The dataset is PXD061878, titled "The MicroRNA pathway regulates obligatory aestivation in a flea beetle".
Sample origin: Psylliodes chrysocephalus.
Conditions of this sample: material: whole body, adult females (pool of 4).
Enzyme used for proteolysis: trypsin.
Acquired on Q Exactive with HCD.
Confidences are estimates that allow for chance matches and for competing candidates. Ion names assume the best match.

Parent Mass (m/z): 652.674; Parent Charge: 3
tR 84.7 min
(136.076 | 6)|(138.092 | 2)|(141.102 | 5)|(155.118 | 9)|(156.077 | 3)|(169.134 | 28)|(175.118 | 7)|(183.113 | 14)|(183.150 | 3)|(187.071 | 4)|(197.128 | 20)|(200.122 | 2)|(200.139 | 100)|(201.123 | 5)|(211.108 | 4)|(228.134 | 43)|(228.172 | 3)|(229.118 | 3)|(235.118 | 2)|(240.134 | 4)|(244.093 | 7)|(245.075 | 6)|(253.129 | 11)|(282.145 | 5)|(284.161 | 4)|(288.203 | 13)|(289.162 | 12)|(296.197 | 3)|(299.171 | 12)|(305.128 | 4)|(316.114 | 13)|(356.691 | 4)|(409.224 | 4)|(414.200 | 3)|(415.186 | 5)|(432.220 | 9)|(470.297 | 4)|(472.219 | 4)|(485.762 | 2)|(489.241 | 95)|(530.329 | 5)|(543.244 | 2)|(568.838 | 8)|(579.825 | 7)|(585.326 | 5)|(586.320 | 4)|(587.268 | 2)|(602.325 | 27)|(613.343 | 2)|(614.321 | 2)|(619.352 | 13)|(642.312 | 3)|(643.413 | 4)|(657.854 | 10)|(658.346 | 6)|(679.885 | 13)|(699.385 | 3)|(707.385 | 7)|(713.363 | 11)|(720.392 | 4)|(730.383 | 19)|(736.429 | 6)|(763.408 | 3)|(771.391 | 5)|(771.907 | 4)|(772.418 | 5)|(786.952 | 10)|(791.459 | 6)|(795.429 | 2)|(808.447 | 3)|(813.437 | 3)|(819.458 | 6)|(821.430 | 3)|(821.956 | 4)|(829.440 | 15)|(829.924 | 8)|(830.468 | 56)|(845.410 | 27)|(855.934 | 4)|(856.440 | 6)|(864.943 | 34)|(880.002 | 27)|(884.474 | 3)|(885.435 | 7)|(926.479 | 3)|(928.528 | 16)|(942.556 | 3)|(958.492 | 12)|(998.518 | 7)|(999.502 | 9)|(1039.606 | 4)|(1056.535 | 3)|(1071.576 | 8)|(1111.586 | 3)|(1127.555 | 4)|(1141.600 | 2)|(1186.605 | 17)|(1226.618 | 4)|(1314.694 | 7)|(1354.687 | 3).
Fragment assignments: 175.118 -> y1; 187.071 -> int(AD); 200.139 -> a2; 201.123 -> int(EV-CO); 211.108 -> b2-NH3; 228.134 -> b2; 228.172 -> int(VK); 229.118 -> int(EV); 244.093 -> int(DQ); 245.075 -> int(DE); 282.145 -> b3-NH3; 289.162 -> y3; 299.171 -> b3; 316.114 -> int(ADE); 356.691 -> y7-H2O²⁺; 414.200 -> b4; 432.220 -> y4; 470.297 -> int(KDLL); 472.219 -> y5-NH3; 489.241 -> y5; 543.244 -> b5; 602.325 -> y6; 642.312 -> b6; 657.854 -> y12²⁺; 707.385 -> y13²⁺; 713.363 -> y7-NH3; 730.383 -> y7; 771.907 -> y14²⁺; 845.410 -> y8; 855.934 -> y16-H2O²⁺; 856.440 -> y16-NH3²⁺; 864.943 -> y16²⁺; 885.435 -> b8; 958.492 -> y9; 998.518 -> b9; 1071.576 -> y10; 1111.586 -> b10; 1186.605 -> y11; 1226.618 -> b11; 1314.694 -> y12; 1354.687 -> b12
Best match: NLADEVKDLLDQIGE[Methyl]GGR
How sure: highly likely, 90%
Modifications: methylation on E15 | Elemental formula: C82H138N24O31 | Calculated monoisotopic mass: 1954.9960 Da | Matched intensity: 57% | Bond coverage: 15 of 17 | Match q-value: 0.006 | Protein match: Myosin heavy chain, muscle (PSYICH_LOCUS1747, A0A9P0CBR1) | Location: 1501-1518 | Measured neutral mass: 1955.000 Da | Order not fixed by the main ion series: N1-L2